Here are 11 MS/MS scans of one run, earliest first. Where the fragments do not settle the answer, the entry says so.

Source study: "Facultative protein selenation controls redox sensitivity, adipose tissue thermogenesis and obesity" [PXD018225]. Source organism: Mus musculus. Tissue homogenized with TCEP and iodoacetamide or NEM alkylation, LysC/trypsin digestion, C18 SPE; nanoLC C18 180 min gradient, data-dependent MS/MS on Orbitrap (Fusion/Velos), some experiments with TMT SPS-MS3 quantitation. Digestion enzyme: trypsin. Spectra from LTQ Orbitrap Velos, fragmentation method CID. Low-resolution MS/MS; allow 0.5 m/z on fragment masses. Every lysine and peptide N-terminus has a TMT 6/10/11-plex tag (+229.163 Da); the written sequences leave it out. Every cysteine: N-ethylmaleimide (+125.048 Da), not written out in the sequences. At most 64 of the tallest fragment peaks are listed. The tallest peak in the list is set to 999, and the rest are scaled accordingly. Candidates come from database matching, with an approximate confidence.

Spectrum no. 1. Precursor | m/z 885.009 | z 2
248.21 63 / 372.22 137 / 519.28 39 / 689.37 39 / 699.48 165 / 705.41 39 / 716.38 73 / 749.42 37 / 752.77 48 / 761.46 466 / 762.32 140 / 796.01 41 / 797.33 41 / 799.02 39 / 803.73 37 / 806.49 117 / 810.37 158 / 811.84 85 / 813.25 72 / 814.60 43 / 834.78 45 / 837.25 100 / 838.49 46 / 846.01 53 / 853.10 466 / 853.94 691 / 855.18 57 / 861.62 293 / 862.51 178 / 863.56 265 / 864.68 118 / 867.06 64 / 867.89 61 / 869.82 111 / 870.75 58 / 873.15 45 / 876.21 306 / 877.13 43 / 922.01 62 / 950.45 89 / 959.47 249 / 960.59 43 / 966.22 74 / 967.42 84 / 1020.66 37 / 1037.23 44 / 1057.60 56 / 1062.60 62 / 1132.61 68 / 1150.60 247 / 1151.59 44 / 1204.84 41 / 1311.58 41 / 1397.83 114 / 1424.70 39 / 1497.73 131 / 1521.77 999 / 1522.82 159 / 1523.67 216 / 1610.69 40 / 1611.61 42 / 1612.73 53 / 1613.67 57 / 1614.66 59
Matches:
  HTVQDPLMELK - fairly confident, 90%
Calculated monoisotopic mass: 1767.9959 Da | Cleavages seen: 2 of 10 | Precursor neutral mass: 1768.003 Da
Assigned peaks: 749.42 y4; 959.47 y6; 810.37 b5; 1020.66 b7; 1057.60 y7-NH3; 876.21 parent-H2O(2+); 960.59 y6 M+1

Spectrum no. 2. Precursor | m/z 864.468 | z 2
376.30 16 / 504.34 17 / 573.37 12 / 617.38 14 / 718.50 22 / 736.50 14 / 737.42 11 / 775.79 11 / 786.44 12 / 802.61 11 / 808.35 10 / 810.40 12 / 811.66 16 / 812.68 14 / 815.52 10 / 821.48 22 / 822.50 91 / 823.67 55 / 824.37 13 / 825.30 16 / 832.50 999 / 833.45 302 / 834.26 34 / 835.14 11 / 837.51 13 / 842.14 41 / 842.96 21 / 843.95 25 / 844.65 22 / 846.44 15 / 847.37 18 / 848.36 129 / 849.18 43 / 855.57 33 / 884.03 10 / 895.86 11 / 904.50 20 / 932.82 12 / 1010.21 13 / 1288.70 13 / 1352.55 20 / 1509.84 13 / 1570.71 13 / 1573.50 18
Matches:
  TMM(ox)NTWTLQK - tentative, 50%
  TM(ox)MNTWTLQK - tentative, 40%
The site of the modification is ambiguous.
Precursor neutral mass: 1726.921 Da
Assigned peaks for the first candidate: 376.30 y1; 504.34 y2; 617.38 y3; 718.50 y4; 824.37 b5; 855.57 parent-H2O(2+)

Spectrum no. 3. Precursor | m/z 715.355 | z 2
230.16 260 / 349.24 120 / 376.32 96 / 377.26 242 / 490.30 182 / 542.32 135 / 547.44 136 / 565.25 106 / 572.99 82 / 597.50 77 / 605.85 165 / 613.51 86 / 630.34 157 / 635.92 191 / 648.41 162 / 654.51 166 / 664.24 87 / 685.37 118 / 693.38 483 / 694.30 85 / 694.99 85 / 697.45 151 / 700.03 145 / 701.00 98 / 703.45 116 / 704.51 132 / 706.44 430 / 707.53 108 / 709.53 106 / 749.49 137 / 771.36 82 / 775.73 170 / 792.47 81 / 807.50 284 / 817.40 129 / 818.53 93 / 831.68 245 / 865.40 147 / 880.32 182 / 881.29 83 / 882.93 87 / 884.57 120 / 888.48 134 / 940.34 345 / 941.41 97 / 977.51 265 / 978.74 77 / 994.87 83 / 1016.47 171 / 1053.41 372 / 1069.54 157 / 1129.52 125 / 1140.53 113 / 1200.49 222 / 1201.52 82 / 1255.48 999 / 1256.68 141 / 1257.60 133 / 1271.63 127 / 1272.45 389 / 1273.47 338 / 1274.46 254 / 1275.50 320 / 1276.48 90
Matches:
  FLGTTCYDR - confident, 99%
Calculated monoisotopic mass: 1428.6910 Da | Cleavages seen: 8 of 8 | Precursor neutral mass: 1428.695 Da
Assigned peaks: 940.34 y7; 1053.41 y8; 377.26 b1; 490.30 b2; 547.44 b3; 648.41 b4; 749.49 b5; 977.51 b6; 1140.53 b7; 1255.48 b8; 664.24 y4-NH3; 630.34 b4-H2O; 349.24 a1; 706.44 parent-H2O(2+); 941.41 y7 M+1

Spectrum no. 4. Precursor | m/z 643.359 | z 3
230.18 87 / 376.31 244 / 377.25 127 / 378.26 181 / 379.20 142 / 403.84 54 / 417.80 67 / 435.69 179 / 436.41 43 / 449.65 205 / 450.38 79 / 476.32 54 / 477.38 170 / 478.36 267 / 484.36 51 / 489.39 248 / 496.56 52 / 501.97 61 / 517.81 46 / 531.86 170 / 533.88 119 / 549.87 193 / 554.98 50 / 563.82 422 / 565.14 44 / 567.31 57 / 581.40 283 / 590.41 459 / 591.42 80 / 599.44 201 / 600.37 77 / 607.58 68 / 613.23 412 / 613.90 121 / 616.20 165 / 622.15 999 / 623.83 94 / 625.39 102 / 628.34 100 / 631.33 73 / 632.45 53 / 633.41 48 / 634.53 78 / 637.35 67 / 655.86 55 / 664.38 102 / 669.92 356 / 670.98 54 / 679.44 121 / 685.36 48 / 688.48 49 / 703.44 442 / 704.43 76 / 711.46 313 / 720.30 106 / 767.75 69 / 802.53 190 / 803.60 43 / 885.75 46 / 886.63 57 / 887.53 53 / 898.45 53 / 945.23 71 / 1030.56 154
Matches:
  WTM(ox)PHCVLTLK - confident, 99%
Calculated monoisotopic mass: 1927.0465 Da | Cleavages seen: 7 of 10 | Precursor neutral mass: 1927.055 Da
Assigned peaks: 376.31 y1; 489.39 y2; 590.41 y3; 703.44 y4; 802.53 y5; 1030.56 y6; 664.38 b3; 898.45 b5; 449.65 b5(2+); 563.82 b6(2+); 613.23 b7(2+); 669.92 b8(2+); 720.30 b9(2+); 623.83 y8-H2O(2+); 711.46 b9-H2O(2+); 591.42 y3 M+1; 704.43 y4 M+1; 803.60 y5 M+1

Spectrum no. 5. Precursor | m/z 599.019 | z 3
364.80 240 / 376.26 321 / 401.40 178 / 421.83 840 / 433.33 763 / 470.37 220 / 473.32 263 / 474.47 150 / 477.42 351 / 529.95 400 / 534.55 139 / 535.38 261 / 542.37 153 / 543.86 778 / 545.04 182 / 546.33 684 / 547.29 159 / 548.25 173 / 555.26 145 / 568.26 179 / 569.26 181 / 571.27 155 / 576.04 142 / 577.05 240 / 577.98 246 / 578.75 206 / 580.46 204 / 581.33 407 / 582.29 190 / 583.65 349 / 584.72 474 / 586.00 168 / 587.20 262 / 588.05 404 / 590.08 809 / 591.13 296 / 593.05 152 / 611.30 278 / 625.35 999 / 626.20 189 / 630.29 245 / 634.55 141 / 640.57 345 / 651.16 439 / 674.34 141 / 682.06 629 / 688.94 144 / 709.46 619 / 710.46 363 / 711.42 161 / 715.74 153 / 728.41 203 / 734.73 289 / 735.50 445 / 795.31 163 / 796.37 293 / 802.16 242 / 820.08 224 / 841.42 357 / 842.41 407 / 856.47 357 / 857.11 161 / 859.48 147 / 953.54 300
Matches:
  TLFHNPFYIGK - confident, 99%
Calculated monoisotopic mass: 1794.0234 Da | Cleavages seen: 7 of 10 | Precursor neutral mass: 1794.035 Da
Assigned peaks: 376.26 y1; 433.33 y2; 546.33 y3; 709.46 y4; 856.47 y5; 953.54 y6; 477.42 y6(2+); 534.55 y7(2+); 728.41 b4; 364.80 b4(2+); 842.41 b5; 421.83 b5(2+); 470.37 b6(2+); 543.86 b7(2+); 625.35 b8(2+); 682.06 b9(2+); 593.05 parent-H2O(3+); 547.29 y3 M+1

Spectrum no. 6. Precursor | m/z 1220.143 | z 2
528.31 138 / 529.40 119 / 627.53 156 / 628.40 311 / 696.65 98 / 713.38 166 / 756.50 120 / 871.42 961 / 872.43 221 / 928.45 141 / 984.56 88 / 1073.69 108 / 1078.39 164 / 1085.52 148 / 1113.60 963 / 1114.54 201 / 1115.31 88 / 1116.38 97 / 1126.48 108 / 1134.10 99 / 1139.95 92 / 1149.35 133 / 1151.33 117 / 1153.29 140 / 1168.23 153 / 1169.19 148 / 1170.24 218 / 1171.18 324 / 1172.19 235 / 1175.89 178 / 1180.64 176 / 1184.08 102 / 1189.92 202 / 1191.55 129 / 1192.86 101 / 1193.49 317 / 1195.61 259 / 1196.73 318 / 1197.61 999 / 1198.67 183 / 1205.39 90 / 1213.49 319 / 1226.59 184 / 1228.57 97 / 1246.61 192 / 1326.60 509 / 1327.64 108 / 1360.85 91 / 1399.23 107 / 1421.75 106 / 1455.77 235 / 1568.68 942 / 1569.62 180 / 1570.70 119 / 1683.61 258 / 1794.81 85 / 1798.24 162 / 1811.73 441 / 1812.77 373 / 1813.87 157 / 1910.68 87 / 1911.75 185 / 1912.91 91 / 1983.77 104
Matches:
  QGLVEDLELPSTSQAWSPPR - confident, 99%
Calculated monoisotopic mass: 2438.2644 Da | Cleavages seen: 10 of 19 | Precursor neutral mass: 2438.271 Da
Assigned peaks: 713.38 y6; 928.45 y8; 1116.38 y10; 1213.49 y11; 1326.60 y12; 1455.77 y13; 1568.68 y14; 1683.61 y15; 1812.77 y16; 1911.75 y17; 528.31 b3; 756.50 b5; 871.42 b6; 984.56 b7; 1113.60 b8; 1226.59 b9; 1794.81 y16-H2O; 1085.52 a8; 872.43 b6 M+1; 1114.54 b8 M+1; 1327.64 y12 M+1; 1569.62 y14 M+1; 1813.87 y16 M+1; 1912.91 y17 M+1

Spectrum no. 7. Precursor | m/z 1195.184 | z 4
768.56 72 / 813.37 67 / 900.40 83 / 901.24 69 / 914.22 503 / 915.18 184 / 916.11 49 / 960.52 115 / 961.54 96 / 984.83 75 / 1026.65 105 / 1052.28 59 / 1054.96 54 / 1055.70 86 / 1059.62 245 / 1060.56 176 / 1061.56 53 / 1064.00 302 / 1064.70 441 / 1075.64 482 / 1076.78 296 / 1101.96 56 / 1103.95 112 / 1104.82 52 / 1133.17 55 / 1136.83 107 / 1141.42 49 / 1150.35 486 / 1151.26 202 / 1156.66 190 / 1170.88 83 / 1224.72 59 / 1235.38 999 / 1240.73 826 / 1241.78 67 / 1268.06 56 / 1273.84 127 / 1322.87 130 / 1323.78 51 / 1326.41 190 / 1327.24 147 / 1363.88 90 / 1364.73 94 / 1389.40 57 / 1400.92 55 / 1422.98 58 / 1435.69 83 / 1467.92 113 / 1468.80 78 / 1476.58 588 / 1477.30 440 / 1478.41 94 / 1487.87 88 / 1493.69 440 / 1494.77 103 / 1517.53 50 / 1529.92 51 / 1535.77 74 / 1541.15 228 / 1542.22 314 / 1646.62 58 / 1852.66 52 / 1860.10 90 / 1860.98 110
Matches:
  APNTSLFVPLTVKPQGPSADGDVGAELTRPLDKNEVK - fairly confident, 90%
Calculated monoisotopic mass: 4776.6837 Da | Cleavages seen: 13 of 36 | Precursor neutral mass: 4776.707 Da
Assigned peaks: 1075.64 y5; 1400.92 y8; 1064.00 y15(2+); 1150.35 y17(2+); 1363.88 y22(2+); 1476.58 y24(2+); 984.83 y24(3+); 1136.83 y26(3+); 1860.10 y29(2+); 1273.84 y30(3+); 1389.40 y33(3+); 1422.98 y34(3+); 813.37 b6; 960.52 b7; 1059.62 b8; 1156.66 b9; 914.22 b13(2+); 1026.65 b15(2+); 1235.38 b32(3+); 1103.95 b17(2+) or y25(3+); 1326.41 b22(2+) or y21-H2O(2+); 1060.56 b8 M+1; 1076.78 y5 M+1

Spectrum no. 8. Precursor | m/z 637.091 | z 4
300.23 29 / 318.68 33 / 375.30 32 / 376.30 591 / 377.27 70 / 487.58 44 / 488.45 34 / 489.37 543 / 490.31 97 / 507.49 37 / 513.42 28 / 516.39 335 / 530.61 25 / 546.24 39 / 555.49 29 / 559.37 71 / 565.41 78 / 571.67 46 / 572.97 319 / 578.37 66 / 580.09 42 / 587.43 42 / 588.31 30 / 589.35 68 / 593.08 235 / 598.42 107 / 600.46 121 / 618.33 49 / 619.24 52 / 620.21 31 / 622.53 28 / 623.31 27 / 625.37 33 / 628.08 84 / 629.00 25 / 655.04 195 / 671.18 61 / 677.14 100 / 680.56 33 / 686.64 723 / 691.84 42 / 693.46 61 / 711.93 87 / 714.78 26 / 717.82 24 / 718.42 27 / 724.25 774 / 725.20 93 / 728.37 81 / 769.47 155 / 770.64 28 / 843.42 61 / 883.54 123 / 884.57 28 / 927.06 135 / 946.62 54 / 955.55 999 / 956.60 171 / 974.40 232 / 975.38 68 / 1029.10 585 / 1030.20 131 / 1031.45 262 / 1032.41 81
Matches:
  GAMITHQNIINDCSGFIK - confident, 99%
Calculated monoisotopic mass: 2544.3234 Da | Cleavages seen: 9 of 17 | Precursor neutral mass: 2544.335 Da
Assigned peaks: 376.30 y1; 693.46 y4; 686.64 y15(3+); 598.42 b9(2+); 655.04 b10(2+); 711.93 b11(2+); 769.47 b12(2+); 883.54 b13(2+); 927.06 b14(2+); 955.55 b15(2+); 489.37 y2 or b3; 1029.10 y15(2+) or b16(2+); 377.27 y1 M+1

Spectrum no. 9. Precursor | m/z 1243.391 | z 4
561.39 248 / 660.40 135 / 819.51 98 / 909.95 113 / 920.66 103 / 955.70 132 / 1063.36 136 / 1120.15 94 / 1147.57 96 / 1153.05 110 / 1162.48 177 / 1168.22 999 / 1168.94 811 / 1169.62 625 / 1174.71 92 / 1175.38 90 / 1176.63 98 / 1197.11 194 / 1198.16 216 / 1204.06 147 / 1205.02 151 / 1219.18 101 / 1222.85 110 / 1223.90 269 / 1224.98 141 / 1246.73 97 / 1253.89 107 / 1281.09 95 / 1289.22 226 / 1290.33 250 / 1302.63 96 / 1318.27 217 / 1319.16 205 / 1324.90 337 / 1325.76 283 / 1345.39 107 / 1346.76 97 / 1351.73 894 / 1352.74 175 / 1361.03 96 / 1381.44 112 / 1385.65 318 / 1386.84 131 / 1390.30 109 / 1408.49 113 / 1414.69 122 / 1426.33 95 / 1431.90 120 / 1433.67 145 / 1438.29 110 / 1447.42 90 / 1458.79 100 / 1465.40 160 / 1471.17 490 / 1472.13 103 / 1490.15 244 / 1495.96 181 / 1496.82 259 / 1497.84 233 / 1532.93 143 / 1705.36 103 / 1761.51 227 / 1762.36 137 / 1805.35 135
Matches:
  EELPSTGFGVTQETEFCIPDKVSSDQLSSENLTSAVGQK - fairly confident, 90%
Calculated monoisotopic mass: 4969.4999 Da | Cleavages seen: 8 of 38 | Precursor neutral mass: 4969.535 Da
Assigned peaks: 561.39 y3; 660.40 y4; 1324.90 y21(2+); 1381.44 y22(2+); 1147.57 b9; 1246.73 b10; 1761.51 b27(2+); 1805.35 b28(2+); 1458.79 b12-NH3

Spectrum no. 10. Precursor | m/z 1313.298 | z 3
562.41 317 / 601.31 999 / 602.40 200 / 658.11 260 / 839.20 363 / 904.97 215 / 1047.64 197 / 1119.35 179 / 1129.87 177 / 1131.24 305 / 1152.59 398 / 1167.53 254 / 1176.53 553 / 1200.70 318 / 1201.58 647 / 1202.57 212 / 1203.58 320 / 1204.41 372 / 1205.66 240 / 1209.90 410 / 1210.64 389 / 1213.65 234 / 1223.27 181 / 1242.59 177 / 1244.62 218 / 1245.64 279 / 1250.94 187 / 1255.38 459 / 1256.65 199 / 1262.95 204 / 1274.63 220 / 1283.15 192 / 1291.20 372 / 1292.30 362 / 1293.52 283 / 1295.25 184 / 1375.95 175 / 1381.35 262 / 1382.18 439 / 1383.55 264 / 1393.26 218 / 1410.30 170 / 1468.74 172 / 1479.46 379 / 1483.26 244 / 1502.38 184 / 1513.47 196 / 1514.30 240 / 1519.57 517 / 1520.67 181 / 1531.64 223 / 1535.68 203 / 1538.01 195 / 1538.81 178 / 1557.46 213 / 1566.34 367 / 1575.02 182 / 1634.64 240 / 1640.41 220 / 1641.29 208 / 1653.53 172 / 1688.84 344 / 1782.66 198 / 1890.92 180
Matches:
  SEPDKADPFSFEGPEIVDCDGCTIDWK - fairly confident, 90%
Calculated monoisotopic mass: 3936.8683 Da | Cleavages seen: 11 of 26 | Precursor neutral mass: 3936.872 Da
Assigned peaks: 562.41 y2; 1119.35 y6; 1176.53 y7; 1519.57 y9; 1634.64 y10; 1129.87 y16(2+); 1203.58 y17(2+); 658.11 b4; 1201.58 b7; 601.31 b7(2+); 904.97 b12(2+); 1152.59 b17(2+); 1209.90 b18(2+); 1410.30 b21(2+); 1575.02 b23(2+); 1688.84 b25(2+); 1202.57 b7 M+1; 1520.67 y9 M+1

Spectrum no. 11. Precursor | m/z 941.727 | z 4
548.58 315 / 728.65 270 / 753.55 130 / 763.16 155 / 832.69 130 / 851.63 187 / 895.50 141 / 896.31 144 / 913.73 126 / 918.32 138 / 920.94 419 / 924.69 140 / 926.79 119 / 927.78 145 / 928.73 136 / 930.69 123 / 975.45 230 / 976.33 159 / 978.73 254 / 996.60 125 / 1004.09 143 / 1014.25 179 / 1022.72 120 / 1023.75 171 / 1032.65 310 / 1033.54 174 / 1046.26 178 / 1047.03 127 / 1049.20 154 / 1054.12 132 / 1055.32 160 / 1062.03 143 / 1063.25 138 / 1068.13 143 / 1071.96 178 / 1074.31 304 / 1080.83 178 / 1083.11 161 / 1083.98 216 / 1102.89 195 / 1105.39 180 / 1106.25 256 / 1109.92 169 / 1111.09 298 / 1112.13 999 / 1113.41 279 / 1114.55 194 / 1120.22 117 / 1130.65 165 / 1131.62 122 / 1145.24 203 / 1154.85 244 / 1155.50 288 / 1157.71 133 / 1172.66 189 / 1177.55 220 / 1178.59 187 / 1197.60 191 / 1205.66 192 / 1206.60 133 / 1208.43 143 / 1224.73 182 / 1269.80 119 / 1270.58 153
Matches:
  CQTLLTVLQTSGTGSEAGGVNSNQFEELLQER - fairly confident, 90%
Calculated monoisotopic mass: 3762.8573 Da | Cleavages seen: 5 of 31 | Precursor neutral mass: 3762.879 Da
Assigned peaks: 1004.09 y18(2+); 1032.65 y19(2+); 1083.11 y20(2+); 1205.66 y23(2+); 1269.80 y24(2+)